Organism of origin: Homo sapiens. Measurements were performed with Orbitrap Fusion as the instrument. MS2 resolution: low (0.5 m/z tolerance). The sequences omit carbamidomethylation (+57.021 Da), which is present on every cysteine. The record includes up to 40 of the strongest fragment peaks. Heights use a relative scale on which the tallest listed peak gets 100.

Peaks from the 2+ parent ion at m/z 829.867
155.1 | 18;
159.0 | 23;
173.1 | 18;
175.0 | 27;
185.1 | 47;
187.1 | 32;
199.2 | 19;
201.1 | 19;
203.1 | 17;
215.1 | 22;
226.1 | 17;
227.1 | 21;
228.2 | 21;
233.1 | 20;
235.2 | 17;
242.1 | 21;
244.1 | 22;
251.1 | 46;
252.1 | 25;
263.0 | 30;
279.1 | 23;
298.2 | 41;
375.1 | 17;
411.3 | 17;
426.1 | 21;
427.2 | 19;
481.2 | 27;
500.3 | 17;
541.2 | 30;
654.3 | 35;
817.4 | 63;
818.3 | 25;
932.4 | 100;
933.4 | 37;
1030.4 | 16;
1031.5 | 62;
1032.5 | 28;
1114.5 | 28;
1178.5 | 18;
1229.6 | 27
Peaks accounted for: 175.0 -> a2, 185.1 -> y1, 203.1 -> b2, 298.2 -> y2, 427.2 -> y3, 481.2 -> b4, 541.2 -> y4, 654.3 -> y5, 817.4 -> y6, 818.3 -> y6 isotope, 932.4 -> y7, 933.4 -> y7 isotope, 1031.5 -> y8, 1032.5 -> y8 isotope, 1178.5 -> y9
Call: SDYDM(ox)VDYLNELR(+10)
Est. probability: 0.99
Modified residues: oxidation on M5 and a heavy SILAC label on R13; Elemental formula: C64[13C]6H105N13[15N]4O27S; Calculated mass: 1657.7169 Da; From protein: Importin subunit beta-1 (KPNB1, Q14974); Position in protein: 750-762; Protein's organism: Homo sapiens; Neutral mass: 1657.719 Da